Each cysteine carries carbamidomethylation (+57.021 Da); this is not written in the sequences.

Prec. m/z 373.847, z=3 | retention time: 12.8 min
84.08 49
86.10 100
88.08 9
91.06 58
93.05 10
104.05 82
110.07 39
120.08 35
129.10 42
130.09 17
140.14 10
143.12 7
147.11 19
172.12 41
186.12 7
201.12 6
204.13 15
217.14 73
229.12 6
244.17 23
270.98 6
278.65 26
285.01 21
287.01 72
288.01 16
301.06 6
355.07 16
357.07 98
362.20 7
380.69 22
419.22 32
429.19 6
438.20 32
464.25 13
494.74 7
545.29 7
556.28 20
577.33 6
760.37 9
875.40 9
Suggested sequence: MIN(deam)GFHGSAGK
How sure: 99%
PTMs: deamidation on N3; Formula: C48H74N14O15S; Intensity explained: 61%; Precursor neutral mass: 1118.519 Da
Ion assignments: 147.11: y1 +K | 204.13: y2 +G | 362.20: y4 +SA | 419.22: y5 +G | 556.28: y6 +H | 278.65: y6^2+ | 760.37: y8 +GF | 380.69: y8^2+ | 875.40: y9 +N(deam) | 438.20: y9^2+ | 494.74: y10^2+ +I | 129.10: y1-H2O | 130.09: y1-NH3 | 186.12: y2-H2O | 217.14: a2 | 201.12: internal IN(deam)-CO | 229.12: internal IN(deam) | 84.08: immonium K-NH3 | 86.10: immonium L/I | 104.05: immonium M | 110.07: immonium H | 120.08: immonium F

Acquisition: Experimental condition: organism: Arabidopsis thaliana; strain: Columbia; material: native 2D gel piece of submerged culture medium; genotype: wild type; medium: B5 liquid medium with 1% sucrose; extract: in-gel Lys-C/trypsin digest; in-gel activity: negative control spot. Protease for the digest: trypsin. Instrument: Q Exactive (fragmentation by HCD).